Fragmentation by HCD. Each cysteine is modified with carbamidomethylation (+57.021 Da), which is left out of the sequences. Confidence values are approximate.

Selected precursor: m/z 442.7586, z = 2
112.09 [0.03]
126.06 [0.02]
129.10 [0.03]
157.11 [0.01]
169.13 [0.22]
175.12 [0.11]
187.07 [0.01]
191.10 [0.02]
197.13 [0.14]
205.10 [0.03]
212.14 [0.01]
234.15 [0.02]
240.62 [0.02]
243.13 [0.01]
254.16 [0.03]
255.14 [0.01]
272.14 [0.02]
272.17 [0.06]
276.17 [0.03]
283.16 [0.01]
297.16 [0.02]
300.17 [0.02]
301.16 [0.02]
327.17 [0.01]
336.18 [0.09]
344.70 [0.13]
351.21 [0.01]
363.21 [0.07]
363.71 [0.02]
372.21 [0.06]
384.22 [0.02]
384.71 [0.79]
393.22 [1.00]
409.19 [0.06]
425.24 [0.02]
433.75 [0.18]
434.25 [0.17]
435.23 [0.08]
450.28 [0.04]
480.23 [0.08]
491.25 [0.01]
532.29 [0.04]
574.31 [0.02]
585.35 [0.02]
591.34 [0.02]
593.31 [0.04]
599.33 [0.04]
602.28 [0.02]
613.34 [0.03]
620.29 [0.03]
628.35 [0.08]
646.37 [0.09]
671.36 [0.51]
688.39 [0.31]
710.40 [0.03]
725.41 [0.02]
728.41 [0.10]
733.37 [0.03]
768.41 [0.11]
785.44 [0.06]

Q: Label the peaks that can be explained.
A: 112.09 [Imm-R-NH3], 157.11 [y1-H2O], 169.13 [a2], 175.12 [y1], 197.13 [b2], 254.16 [y2-H2O], 255.14 [y2-NH3], 272.17 [y2], 276.17 [b3-H2O], 336.18 [y5-NH3(2+)], 344.70 [y5(2+)], 351.21 [internal PPR], 384.71 [y6-NH3(2+)], 393.22 [y6(2+)], 433.75 [p-H2O(2+)], 434.25 [p-NH3(2+)], 435.23 [y3], 450.28 [b4], 574.31 [y4-NH3], 585.35 [a5], 591.34 [y4], 613.34 [b5], 671.36 [y5-NH3], 688.39 [y5], 710.40 [b6], 768.41 [y6-NH3], 785.44 [y6]

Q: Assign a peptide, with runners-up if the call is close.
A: VPPRYPR
Certainty: firm, 99%